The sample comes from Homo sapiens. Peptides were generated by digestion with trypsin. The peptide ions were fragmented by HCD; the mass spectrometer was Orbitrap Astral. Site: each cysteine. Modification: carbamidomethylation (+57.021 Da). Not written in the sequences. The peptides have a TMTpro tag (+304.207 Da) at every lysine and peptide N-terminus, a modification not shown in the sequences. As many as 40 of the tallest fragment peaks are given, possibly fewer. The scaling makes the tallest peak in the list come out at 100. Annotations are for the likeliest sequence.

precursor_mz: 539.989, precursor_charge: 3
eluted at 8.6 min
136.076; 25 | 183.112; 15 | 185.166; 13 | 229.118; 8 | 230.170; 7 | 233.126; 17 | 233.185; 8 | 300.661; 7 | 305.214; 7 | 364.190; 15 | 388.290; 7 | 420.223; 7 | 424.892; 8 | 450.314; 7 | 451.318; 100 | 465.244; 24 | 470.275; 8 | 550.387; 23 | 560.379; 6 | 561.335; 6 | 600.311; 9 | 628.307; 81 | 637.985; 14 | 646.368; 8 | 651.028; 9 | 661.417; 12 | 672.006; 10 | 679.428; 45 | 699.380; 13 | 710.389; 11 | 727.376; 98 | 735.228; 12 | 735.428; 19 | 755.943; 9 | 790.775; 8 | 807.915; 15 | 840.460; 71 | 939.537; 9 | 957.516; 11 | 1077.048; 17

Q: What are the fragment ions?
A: 451.318 -> y1 | 727.376 -> b3 | 628.307 -> b2 | 840.460 -> b4 | 679.428 -> y3 | 136.076 -> imm(Y) | 465.244 -> b1 | 550.387 -> y2 | 699.380 -> a3 | 661.417 -> y3-H2O | 600.311 -> a2 | 229.118 -> int(VE) | 305.214 -> whole tag

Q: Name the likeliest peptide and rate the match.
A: CYVLVEVK
Posterior probability: 99%
Other contenders: none

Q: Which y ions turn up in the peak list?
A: y1, y2 and y3.

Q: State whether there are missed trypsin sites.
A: It has none.

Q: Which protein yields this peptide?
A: Unconventional myosin-IXb (MYO9B, Q13459), residues 62 to 69.

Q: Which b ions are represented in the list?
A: b1, b2, b3 and b4.